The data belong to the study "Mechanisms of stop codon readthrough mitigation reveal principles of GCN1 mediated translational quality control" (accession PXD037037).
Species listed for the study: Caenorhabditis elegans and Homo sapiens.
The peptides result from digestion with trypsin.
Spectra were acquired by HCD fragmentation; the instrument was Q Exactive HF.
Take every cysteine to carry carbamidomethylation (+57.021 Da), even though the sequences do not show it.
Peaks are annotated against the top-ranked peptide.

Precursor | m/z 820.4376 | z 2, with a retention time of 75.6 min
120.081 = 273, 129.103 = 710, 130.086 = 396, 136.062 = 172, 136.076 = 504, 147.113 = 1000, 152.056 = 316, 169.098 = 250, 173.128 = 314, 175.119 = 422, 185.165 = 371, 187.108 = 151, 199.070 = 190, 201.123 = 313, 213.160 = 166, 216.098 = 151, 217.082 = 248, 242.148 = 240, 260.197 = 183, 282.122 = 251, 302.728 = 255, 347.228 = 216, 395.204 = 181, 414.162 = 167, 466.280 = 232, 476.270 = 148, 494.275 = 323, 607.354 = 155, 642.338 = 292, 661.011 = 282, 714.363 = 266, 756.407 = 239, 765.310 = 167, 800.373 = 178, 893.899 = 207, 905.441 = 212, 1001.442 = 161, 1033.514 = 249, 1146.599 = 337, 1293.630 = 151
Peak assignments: y1 +K (147.11), y2 +L (260.20), y3 +S (347.23), y4 +E (476.27), y9 (1033.51), y10 +I (1146.60), y11^2 +H (642.34), y13^2 +SG (714.36), b2 +LV (213.16), b5 +SGH (494.28), b6 +I (607.35), b12 (1293.63), y1-18 (129.10), y1-17 (130.09), a2 (185.17), a5 (466.28), internal-VS-18 (169.10), internal-SL-28 (173.13), internal-VS (187.11), internal-ES-18 (199.07), internal-SL (201.12), internal-QS (216.10), internal-ES (217.08), internal-IQ (242.15), internal-SGHI (395.20)
Likeliest peptide: LVSGHIQSDNLESLK
Confidence in the match: 99%
Modifications: none
Formula: C70H118N20O25
Monoisotopic mass: 1638.8577 Da
Precursor error: +1.8 ppm
Explained intensity: 66%
Protein match: D-aspartate oxidase 2 (ddo-2, Q19564)
Residues: 87-101
Taxon: Caenorhabditis elegans
Neutral mass: 1638.861 Da
Stretches of unproven order: L1-V2, S3-G4, Q7-L11